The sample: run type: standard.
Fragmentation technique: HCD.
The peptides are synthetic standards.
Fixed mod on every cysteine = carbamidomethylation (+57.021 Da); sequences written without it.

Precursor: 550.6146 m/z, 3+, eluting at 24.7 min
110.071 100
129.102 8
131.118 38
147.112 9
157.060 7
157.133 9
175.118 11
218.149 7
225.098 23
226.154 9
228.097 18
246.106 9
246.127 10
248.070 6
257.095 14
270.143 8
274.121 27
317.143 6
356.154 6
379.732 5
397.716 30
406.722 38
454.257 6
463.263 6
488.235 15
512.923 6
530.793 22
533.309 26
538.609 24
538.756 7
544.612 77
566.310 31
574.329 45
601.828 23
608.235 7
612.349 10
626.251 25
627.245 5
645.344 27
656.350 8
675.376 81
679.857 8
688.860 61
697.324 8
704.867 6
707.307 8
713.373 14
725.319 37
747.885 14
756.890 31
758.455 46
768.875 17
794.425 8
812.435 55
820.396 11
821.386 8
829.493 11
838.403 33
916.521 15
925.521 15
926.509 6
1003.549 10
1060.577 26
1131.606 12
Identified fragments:
147.112 y1
218.149 y2
533.309 y5
758.455 y7
379.732 y7^2
829.493 y8
916.521 y9
1003.549 y10
1060.577 y11
530.793 y11^2
1131.606 y12
566.310 y12^2
601.828 y13^2
645.344 y14^2
688.860 y15^2
768.875 y16^2
274.121 b2
129.102 y1-H2O
679.857 y15-H2O^2
246.127 a2
544.612 precursor-H2O^3
228.097 internal-SSA-H2O
246.106 internal-SSA
317.143 internal-SSAA
612.349 internal-PKPAFA
Top hit: LCSSAAGSSAPKPAFAK
ID confidence: 99%
Close rivals: -
Molecular formula: C71H116N20O23S | Calculated mass: 1648.8243 Da | Precursor error: -1.4 ppm | Matched intensity: 40% | Bond coverage: 13 of 16 | Precursor neutral mass: 1648.822 Da